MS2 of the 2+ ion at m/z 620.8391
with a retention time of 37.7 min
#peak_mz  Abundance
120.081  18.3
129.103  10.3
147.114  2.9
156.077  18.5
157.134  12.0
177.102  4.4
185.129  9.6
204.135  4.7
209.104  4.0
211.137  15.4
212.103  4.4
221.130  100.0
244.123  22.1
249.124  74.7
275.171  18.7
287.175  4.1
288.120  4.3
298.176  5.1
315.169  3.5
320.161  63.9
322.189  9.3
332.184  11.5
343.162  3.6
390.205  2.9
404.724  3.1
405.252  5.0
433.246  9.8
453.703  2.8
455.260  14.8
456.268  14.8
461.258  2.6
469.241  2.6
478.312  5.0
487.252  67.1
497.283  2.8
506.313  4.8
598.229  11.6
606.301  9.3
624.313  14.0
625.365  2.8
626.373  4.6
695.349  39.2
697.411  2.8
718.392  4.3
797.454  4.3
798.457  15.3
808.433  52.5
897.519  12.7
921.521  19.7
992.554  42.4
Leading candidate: TFAIIAHPDAGK, confident
Formula: C57H89N15O16 | Monoisotopic mass: 1239.6612 Da | Share of listed intensity explained: 75% | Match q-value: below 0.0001 | From protein: Peptide chain release factor 3 (prfC, Q576Q3) | Observed mass: 1239.664 Da | Stretches of unproven order: T1-F2
Labelled peaks: 221.130 a2; 249.124 b2; 487.252 y5; 320.161 b3; 808.433 y8; 992.554 y10; 695.349 y7; 921.521 y9; 275.171 y3; 120.081 Imm-F; 624.313 y6; 157.134 int AI-CO; 129.103 y1-H2O; 433.246 b4; 185.129 int AI; 606.301 y6-H2O; 322.189 int IAH; 405.252 a4; 204.135 y2; 209.104 int AH; 404.724 y8^2; 147.114 y1; 390.205 y4; 461.258 y9^2; 469.241 y5-H2O
Looks chimeric with: GGEVVTAGLPNPK [z=2] - 343.162 b4; 455.260 y4; 625.365 y6; 797.454 y8

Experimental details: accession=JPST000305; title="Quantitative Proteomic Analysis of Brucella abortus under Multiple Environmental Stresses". The sample material stems from Brucella abortus. Sample details: strain: 104-M; material: cells. The protease used was trypsin. Spectra from Q Exactive.